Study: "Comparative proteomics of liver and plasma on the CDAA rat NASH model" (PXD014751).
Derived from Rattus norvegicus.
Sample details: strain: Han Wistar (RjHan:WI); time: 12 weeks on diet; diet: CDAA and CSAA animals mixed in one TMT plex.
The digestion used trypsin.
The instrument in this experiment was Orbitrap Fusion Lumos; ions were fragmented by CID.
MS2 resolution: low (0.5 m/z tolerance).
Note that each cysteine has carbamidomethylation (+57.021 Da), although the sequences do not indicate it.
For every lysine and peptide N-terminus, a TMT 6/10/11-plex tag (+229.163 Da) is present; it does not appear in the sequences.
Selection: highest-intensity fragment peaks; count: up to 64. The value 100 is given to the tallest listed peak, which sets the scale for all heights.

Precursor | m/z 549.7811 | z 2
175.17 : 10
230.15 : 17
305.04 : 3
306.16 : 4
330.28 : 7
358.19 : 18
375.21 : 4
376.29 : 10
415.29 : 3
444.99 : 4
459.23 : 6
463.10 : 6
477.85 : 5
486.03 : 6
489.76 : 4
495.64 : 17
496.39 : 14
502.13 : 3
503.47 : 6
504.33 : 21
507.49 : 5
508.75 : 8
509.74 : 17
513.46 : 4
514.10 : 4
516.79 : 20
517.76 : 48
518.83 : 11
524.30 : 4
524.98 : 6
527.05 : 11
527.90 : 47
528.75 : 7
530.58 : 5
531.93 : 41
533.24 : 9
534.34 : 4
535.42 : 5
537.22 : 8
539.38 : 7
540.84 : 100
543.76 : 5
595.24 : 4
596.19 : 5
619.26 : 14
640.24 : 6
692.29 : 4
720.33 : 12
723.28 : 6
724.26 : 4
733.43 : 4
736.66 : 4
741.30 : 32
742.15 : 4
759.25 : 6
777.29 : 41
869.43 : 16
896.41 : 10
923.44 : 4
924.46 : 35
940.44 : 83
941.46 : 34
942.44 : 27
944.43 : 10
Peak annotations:
* 175.17 = y1
* 305.04 = y2-NH3
* 330.28 = a1
* 358.19 = b1
* 459.23 = b2
* 463.10 = y4-NH3
* 540.84 = prec-H2O++
* 619.26 = b3
* 640.24 = y5
* 692.29 = a4
* 720.33 = b4
* 723.28 = y6-H2O
* 741.30 = y6
* 742.15 = y6 13C
* 759.25 = b5-H2O
* 777.29 = b5
* 896.41 = a6
* 924.46 = b6
Top hit: QTCTGFR (0.99)
PTMs: only the fixed ones
Formula: C43[13C]4H76N13[15N]O14S
Calculated monoisotopic mass: 1097.5491 Da
Peptide ends: one end was not made by the enzyme
Order taken from the database: none